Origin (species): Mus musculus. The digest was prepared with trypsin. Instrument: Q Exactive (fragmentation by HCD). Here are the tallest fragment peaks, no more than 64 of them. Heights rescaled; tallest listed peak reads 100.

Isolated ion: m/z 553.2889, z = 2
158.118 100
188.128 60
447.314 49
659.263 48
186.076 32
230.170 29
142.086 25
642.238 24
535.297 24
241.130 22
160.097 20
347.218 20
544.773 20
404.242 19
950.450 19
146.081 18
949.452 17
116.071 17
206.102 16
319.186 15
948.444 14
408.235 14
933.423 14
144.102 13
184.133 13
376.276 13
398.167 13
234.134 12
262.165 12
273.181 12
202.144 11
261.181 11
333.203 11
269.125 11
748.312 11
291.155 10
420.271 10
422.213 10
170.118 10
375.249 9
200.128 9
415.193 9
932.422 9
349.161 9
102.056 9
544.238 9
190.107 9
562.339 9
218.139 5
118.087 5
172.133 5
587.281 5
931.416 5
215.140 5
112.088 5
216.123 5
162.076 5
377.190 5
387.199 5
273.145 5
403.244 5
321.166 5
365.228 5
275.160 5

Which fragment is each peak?
y1 376.276, y2 447.314, y3 562.339, b3 415.193, b4 544.238, b5 659.263, b2-NH3 269.125, b3-NH3 398.167, b5-NH3 642.238, a3 387.199, prec-NH3++ 544.773, imm(E) 102.056, imm(R-NH3) 112.088, tag ion 230.170

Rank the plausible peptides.
REEEDAK[TMT6plex], probability 98%

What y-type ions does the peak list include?
y1, y2 and y3.

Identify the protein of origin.
Troponin T, fast skeletal muscle (Tnnt3, Q9QZ47), residues 142 to 148.

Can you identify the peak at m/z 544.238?
m/z 544.238 is identified as b4, representing the first 4 residues (REEE), charge 1+.

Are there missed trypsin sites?
It contains 1, located after R1.